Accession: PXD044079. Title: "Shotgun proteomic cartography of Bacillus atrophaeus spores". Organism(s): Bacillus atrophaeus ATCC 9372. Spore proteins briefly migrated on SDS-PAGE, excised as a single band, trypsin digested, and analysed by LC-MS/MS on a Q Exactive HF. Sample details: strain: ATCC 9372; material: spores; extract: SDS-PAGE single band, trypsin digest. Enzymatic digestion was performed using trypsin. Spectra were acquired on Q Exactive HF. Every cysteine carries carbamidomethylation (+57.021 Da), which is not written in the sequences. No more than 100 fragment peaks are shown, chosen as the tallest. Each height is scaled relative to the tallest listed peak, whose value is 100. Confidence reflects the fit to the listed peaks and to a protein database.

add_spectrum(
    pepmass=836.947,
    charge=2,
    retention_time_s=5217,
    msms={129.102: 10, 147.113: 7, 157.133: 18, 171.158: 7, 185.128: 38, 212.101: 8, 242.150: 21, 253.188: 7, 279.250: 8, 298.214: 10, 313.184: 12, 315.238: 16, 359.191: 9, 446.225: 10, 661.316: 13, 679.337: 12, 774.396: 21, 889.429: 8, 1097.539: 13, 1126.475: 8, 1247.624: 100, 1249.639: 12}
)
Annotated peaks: 147.113 y1, 359.191 y3, 446.225 y4, 661.316 y6, 774.396 y7, 1247.624 y11, 185.128 b2, 298.214 b3, 129.102 y1-H2O, 679.337 y12-H2O++, 157.133 a2, 212.101 internal PN, 242.150 internal LQ, 313.184 internal ALQ
Candidate sequences:
- IALQPNYVLSQSPDK: 0.99
Mods: none
Chemical formula: C75H121N19O24
Calculated mass: 1671.8832 Da
Explained intensity: 78%
Cleavages seen: 8 of 14
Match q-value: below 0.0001
Source protein: L-lysine 2,3-aminomutase (BATR1942_08565, A0ABM5LXL8)
Location: 347-361
Measured neutral mass: 1671.879 Da